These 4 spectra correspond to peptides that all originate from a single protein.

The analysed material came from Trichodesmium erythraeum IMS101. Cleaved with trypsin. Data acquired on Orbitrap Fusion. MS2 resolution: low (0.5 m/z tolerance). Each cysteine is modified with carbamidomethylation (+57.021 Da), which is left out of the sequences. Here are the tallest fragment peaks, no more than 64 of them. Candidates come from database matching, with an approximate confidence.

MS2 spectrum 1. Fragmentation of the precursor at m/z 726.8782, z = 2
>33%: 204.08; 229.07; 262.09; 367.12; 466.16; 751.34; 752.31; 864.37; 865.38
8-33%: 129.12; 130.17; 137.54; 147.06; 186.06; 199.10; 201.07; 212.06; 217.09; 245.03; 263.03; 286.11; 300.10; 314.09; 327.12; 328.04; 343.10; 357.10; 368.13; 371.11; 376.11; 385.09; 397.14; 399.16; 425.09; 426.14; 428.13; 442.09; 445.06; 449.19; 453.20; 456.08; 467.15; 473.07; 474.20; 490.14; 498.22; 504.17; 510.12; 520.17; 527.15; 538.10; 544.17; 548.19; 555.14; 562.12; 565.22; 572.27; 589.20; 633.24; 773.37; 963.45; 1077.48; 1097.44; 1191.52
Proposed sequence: FNNNVIGEVVYGK (99%)
Ion assignments: 864.37: y8 | 367.12: y3 | 751.34: y7 | 262.09: b2 | 204.08: y2 | 466.16: y4 | 865.38: y8 M+1 | 752.31: y7 M+1 | 473.07: b4-17 | 565.22: y5 | 1077.48: y10 | 147.06: y1 | 572.27: b5-17 | 589.20: b5 | 490.14: b4 | 186.06: y2-18 | 245.03: b2-17 | 368.13: y3 M+1 | 376.11: b3 | 963.45: y9 | 548.19: y5-17 | 129.12: y1-18 | 1191.52: y11 | 449.19: y4-17 | 467.15: y4 M+1

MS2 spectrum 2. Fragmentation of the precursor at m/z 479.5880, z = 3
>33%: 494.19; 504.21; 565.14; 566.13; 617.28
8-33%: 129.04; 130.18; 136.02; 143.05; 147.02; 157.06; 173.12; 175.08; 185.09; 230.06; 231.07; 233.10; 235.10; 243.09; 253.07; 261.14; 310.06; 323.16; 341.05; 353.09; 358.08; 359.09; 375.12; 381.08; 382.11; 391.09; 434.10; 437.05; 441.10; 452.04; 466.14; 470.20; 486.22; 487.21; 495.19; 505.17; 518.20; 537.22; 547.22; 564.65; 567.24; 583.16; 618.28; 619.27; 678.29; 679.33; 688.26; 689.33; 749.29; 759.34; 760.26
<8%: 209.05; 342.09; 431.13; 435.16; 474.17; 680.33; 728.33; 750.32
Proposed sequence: DHGAIALAALENNK (99%)
Ion assignments: 565.14: b6 | 494.19: b5 | 617.28: y5 | 504.21: y4 | 678.29: b7 | 375.12: y3 | 381.08: b4 | 688.26: y6 | 759.34: y7 | 243.09: y2-18 | 147.02: y1 | 618.28: y5 M+1 | 261.14: y2 | 749.29: b8 | 129.04: y1-18 | 253.07: b2 | 537.22: a6 | 495.19: b5 M+1 | 547.22: b6-18 | 310.06: b3 | 358.08: y3-17 | 466.14: a5 | 760.26: y7 M+1 | 750.32: b8 M+1

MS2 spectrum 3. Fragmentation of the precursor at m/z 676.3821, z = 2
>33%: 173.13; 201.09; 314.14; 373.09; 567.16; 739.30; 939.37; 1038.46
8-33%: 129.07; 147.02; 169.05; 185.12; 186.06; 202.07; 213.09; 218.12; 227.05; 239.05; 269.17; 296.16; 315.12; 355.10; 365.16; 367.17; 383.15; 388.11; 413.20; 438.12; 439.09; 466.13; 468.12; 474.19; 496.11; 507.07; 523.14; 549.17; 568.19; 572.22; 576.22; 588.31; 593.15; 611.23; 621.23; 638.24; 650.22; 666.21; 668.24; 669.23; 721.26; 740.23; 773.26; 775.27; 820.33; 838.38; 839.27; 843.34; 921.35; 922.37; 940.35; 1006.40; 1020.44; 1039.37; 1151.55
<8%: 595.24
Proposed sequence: SLLVTVAGHTPEK (99%)
Ion assignments: 201.09: b2 | 939.37: y9 | 314.14: b3 | 173.13: a2 | 739.30: y7 | 1038.46: y10 | 373.09: y3 | 940.35: y9 M+1 | 474.19: y4 | 838.38: y8 | 668.24: y6 | 740.23: y7 M+1 | 296.16: b3-18 | 721.26: y7-18 | 1039.37: y10 M+1 | 839.27: y8 M+1 | 650.22: y6-18 | 1151.55: y11 | 820.33: y8-18 | 355.10: y3-18 | 147.02: y1 | 413.20: b4 | 129.07: y1-18 | 1020.44: y10-18 | 576.22: y11^2 | 611.23: y5 | 669.23: y6 M+1 | 595.24: b6-18

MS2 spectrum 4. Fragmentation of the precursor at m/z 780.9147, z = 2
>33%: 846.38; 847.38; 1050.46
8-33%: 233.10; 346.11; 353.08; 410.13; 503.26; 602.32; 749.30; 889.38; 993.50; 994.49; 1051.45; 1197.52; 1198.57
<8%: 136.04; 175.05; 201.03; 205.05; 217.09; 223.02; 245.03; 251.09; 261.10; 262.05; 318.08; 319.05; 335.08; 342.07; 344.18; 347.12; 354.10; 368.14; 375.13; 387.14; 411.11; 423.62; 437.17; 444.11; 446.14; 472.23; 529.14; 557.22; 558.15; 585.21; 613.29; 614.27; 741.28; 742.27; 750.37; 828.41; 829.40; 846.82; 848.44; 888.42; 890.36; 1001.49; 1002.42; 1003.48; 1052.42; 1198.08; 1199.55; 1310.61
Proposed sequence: YSLFGFPFVGALSR (99%)
Ion assignments: 846.38: y8 | 1050.46: y10 | 1197.52: y11 | 1051.45: y10 M+1 | 993.50: y9 | 346.11: b3-18 | 233.10: b2-18 | 503.26: y5 | 602.32: y6 | 994.49: y9 M+1 | 749.30: y7 | 251.09: b2 | 829.40: y8-17 | 245.03: y2-17 | 585.21: y6-17 | 175.05: y1 | 223.02: a2 | 1310.61: y12 | 750.37: y7 M+1 | 446.14: y4 | 828.41: y8-18

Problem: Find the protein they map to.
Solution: Oxidoreductase-like (Tery_0913, Q117L2).

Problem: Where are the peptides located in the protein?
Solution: SLLVTVAGHTPEK (39-51), DHGAIALAALENNK (87-100), YSLFGFPFVGALSR (176-189), FNNNVIGEVVYGK (228-240).

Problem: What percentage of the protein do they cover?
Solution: Residues covered: 54; residues in the protein: 335; coverage: 16%.